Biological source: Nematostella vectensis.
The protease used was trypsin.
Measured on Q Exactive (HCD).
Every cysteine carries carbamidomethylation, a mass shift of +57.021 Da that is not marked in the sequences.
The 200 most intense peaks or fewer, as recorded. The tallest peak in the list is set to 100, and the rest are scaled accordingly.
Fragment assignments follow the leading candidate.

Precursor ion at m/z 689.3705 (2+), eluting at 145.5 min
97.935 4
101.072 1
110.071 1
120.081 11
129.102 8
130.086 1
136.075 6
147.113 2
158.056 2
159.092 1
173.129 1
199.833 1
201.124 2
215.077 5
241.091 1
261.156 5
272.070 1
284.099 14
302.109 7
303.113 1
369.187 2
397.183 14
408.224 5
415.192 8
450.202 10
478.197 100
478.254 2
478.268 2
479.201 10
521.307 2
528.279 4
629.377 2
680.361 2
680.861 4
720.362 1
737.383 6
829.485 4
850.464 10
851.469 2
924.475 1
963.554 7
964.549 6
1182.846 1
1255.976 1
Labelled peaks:
147.113  y1 +K
261.156  y2 +N
408.224  y3 +F
521.307  y4 +L
737.383  y6 +SE
850.464  y7 +L
963.554  y8 +L
158.056  b2 +[Carbamyl]-GG
215.077  b3 +G
302.109  b4 +S
415.192  b5 +I
528.279  b6 +L
129.102  y1-H2O
130.086  y1-NH3
720.362  y6-NH3
284.099  b4-H2O
397.183  b5-H2O
680.361  parent-H2O²⁺
680.861  parent-NH3²⁺
173.129  internal SI-CO
201.124  internal SI
120.081  imm(F)
303.113  b4 iso1
851.469  y7 iso1
964.549  y8 iso1
Peptide matches:
#1 [Carbamyl]-GGGSILLSELFNK (90%)
Elemental formula: C61H100N16O20 | Monoisotopic mass: 1376.7300 Da | Precursor mass error: -2.6 ppm | Intensity explained: 46% | Measured neutral mass: 1376.726 Da